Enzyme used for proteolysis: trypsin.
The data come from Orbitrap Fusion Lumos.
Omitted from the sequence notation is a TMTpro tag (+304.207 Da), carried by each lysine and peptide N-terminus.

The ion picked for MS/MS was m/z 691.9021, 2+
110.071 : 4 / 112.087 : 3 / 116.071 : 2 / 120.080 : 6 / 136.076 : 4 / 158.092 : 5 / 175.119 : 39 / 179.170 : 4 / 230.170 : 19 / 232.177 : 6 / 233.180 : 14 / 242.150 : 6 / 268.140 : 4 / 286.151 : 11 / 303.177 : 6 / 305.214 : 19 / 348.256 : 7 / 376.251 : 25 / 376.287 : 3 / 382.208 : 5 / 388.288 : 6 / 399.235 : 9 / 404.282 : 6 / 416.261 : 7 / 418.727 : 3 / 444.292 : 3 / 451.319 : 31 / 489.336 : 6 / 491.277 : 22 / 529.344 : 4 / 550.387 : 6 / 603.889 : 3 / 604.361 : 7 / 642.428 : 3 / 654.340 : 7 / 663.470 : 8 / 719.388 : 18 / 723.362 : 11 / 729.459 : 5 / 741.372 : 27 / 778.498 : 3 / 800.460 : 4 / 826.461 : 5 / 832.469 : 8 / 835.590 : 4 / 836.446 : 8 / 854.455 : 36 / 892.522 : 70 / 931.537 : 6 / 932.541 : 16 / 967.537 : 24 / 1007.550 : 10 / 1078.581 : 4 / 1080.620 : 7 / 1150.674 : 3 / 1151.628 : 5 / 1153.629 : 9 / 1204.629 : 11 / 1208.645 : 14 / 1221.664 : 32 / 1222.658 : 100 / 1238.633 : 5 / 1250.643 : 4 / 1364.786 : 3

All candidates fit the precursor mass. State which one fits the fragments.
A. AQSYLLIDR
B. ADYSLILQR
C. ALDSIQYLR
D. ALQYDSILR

B, ADYSLILQR.

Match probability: 0.99
Matched peaks: 175.119 = y1, 303.177 = y2, 416.261 = y3, 529.344 = y4, 642.428 = y5, 729.459 = y6, 892.522 = y7, 1007.550 = y8, 376.251 = b1, 491.277 = b2, 654.340 = b3, 741.372 = b4, 854.455 = b5, 967.537 = b6, 1080.620 = b7, 158.092 = y1-NH3, 286.151 = y2-NH3, 399.235 = y3-NH3, 723.362 = b4-H2O, 836.446 = b5-H2O, 348.256 = a1, 826.461 = a5, 242.150 = int. LQ, 112.087 = imm. R-NH3, 136.076 = imm. Y, 305.214 = cleaved tag